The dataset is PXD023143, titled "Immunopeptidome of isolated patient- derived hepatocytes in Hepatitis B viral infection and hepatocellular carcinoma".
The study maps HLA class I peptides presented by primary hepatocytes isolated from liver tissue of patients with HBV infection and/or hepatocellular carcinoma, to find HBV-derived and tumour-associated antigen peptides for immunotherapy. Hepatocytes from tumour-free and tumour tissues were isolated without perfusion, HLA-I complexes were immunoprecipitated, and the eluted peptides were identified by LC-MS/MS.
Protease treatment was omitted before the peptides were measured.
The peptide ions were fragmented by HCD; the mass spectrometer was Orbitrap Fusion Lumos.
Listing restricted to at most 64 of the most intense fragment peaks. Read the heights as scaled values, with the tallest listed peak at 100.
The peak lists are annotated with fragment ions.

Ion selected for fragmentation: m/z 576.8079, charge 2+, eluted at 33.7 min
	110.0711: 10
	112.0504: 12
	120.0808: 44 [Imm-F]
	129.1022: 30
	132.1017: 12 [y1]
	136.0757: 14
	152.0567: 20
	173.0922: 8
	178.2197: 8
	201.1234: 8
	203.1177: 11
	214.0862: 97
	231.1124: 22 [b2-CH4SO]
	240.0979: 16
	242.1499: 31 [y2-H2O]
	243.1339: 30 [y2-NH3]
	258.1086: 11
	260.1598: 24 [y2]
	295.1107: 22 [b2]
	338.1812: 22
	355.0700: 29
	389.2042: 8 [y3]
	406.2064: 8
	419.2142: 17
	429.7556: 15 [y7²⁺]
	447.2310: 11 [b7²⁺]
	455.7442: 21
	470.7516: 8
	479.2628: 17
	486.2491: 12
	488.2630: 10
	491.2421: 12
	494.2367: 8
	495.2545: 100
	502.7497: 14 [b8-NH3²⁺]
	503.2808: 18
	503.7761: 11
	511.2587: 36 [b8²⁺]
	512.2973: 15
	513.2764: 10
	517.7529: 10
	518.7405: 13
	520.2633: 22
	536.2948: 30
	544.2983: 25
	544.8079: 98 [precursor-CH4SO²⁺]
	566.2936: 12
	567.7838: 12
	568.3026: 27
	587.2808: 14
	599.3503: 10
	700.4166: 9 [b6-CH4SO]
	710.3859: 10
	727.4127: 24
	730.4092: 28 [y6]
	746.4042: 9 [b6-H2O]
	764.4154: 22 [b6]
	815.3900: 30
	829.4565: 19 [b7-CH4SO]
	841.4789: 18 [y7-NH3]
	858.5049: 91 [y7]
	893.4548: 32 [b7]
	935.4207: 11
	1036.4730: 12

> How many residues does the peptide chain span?
Residue count: 9.

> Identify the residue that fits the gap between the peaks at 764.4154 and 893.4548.
The distance between the peaks is 129.0394, which fits the residue mass of glutamate (E), 129.0426.

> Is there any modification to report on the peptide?
Yes, the peptide carries oxidation on M2.

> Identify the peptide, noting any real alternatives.
FM[Oxidation]KNKVEQL 0.99

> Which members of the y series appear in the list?
y1, y2, y3, y6 and y7.